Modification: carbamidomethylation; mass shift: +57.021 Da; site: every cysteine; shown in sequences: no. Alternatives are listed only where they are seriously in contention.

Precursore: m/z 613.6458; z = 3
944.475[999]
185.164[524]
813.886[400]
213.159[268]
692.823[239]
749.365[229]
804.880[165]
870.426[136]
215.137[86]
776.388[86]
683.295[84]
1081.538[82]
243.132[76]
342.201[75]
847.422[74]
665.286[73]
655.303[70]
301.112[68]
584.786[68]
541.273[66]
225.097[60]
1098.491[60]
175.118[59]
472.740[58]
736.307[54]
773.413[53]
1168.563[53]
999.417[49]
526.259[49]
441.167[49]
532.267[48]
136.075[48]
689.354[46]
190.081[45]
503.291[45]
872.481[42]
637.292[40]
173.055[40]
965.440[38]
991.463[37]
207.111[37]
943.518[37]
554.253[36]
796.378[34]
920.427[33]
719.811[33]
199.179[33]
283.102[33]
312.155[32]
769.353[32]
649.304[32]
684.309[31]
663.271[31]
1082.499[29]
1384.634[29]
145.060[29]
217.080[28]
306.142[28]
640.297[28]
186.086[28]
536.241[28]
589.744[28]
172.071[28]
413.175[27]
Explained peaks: 175.118 y1 +R, 503.291 y4 +QTV, 689.354 y6 +GE, 776.388 y7 +S, 847.422 y8 +A, 944.475 y9 +P, 472.740 y9++, 1081.538 y10 +H, 541.273 y10++, 1168.563 y11 +S, 584.786 y11++, 649.304 y12++ +E, 1384.634 y13 +S, 692.823 y13++, 749.365 y14++ +L, 813.886 y15++ +E, 870.426 y16++ +L, 213.159 b2 +VL, 342.201 b3 +E, 532.267 b10++, 640.297 y12-H2O++, 684.309 y13-NH3++, 804.880 y15-H2O++, 185.164 a2, 145.060 internal SG, 215.137 internal LE-CO, 217.080 internal SE, 225.097 internal SH, 243.132 internal LE, 441.167 internal SESH
Candidate: VLELSESHPASGEQTVR, probability 99%
PTMs: none | Elemental formula: C77H127N23O29 | Intensity explained: 75% | Measured neutral mass: 1837.916 Da

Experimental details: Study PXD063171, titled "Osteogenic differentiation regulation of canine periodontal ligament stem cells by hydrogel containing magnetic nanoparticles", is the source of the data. Organism: Canis lupus lupus. Sample details: material: periodontal ligament stem cells. Proteolysis was carried out with trypsin. Which instrument? Q Exactive.